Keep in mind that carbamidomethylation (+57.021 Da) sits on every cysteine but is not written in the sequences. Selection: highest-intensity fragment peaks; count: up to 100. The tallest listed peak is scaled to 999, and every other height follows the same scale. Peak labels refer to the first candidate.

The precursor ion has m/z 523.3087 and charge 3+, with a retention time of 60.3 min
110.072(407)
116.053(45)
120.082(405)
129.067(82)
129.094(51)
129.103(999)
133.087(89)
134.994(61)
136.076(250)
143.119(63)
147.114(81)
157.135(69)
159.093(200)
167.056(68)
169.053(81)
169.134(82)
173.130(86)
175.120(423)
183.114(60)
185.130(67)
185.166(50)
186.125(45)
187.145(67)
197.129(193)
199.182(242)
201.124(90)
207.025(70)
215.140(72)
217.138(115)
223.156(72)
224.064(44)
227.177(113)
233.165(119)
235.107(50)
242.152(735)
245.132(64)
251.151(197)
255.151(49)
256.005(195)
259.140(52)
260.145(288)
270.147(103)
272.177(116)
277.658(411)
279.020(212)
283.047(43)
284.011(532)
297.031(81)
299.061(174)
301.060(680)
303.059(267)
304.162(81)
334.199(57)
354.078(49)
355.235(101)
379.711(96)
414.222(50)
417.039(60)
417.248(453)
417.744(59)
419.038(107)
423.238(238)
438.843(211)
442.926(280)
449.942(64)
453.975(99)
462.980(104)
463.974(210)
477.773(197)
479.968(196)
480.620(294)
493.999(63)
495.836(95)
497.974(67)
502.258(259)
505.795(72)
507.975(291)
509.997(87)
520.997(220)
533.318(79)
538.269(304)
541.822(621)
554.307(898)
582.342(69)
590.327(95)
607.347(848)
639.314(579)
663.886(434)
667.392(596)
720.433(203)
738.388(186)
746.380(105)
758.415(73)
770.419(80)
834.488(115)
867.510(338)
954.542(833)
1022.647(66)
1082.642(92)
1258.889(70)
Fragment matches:
110.072 → immonium H
129.067 → b2
175.120 → y1
242.152 → b3
277.658 → y4(2+)
304.162 → y2
334.199 → y5(2+)
355.235 → b4
417.248 → y3
442.926 → y11(3+)
477.773 → y8(2+)
480.620 → y12(3+)
541.822 → y9(2+)
554.307 → y4
607.347 → y10(2+)
663.886 → y11(2+)
667.392 → y5
720.433 → y12(2+)
867.510 → y7
954.542 → y8
1082.642 → y9
Suggested sequence: GAIIMKSSIIHIER (near certain, 99%)
PTMs: none; Elemental formula: C69H122N20O19S; Precursor mass error: +8.1 ppm; Bonds covered: 11 of 13; Protein's organism: Homo sapiens; Observed mass: 1566.904 Da

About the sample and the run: The analysed material came from Homo sapiens. Fragmentation: HCD.